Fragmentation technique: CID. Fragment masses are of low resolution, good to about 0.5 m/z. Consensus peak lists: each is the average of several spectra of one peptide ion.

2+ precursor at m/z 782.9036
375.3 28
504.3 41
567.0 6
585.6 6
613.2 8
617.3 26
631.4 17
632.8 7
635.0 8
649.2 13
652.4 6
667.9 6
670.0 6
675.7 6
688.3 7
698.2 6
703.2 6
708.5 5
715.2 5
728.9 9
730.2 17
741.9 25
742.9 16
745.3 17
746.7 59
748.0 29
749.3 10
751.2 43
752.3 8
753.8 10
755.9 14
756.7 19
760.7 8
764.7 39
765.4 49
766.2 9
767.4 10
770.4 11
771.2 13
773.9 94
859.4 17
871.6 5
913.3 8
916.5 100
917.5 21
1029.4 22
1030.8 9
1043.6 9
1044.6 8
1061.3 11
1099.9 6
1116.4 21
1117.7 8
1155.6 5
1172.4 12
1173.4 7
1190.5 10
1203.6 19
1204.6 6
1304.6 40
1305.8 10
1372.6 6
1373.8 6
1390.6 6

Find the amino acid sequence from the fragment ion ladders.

The precursor's neutral mass is 1563.793 Da, given m/z 782.9036 and charge 2+.

Starting from water plus a proton (19.018), the y series reads from the C-terminus:
y? 375.3: +356.3 = a gap that this step does not resolve
y? 504.3: +129.0 = E
y? 617.3: +113.0 = L/I
y? 745.3: +128.0 = K/Q
y? 859.4: +114.1 = N
y? 916.5: +57.1 = G
y? 1029.4: +112.9 = L/I
y? 1116.4: +87.0 = S
y? 1203.6: +87.2 = S
y? 1304.6: +101.0 = T
Subtract the last y ion from the whole peptide (MH+): 260.2 = perhaps E + M, or F + L/I, or L/I + M(+15.99), or P + Y (order unknown)

The b ladder begins at 1.007 (a proton) and is read from the N-terminus:
b? 649.2: +648.2 = a gap that this step does not resolve
b? 1061.3: +412.1 = a gap that this step does not resolve
b? 1190.5: +129.2 = E
b? 1390.6: +200.1 = perhaps A + E, or C + P, or L/I + S, or T + V (order unknown)
What is left from the last b ion to MH+ less water: 156.2 = R

From these steps alone: <gap 260.2>TSSLGN(K/Q)LE<gap 200.1>R. I and L are not distinguished.

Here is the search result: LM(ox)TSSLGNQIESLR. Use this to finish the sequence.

260.2: LM(ox), 260.119 by calculation
200.1: SL, 200.116 by calculation
The whole peptide comes to 1563.793 Da, against 1563.793 measured.

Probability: 99%
Peak annotations: y3+ at 375.3; y4+ at 504.3; y5+ at 617.3; b6-H2O+ at 631.4; b6+ at 649.2; b7-H2O+ at 688.3; y6+ at 745.3; precursor-H2O++ at 773.9; y7+ at 859.4; y8+ at 916.5; y8+ iso1 at 917.5; y9+ at 1029.4; b10-H2O+ at 1043.6; b10+ at 1061.3; y10+ at 1116.4; b11-H2O+ at 1172.4; b11+ at 1190.5; y11+ at 1203.6; y11+ iso1 at 1204.6; y12+ at 1304.6; b13-H2O+ at 1372.6; b13-NH3+ at 1373.8; b13+ at 1390.6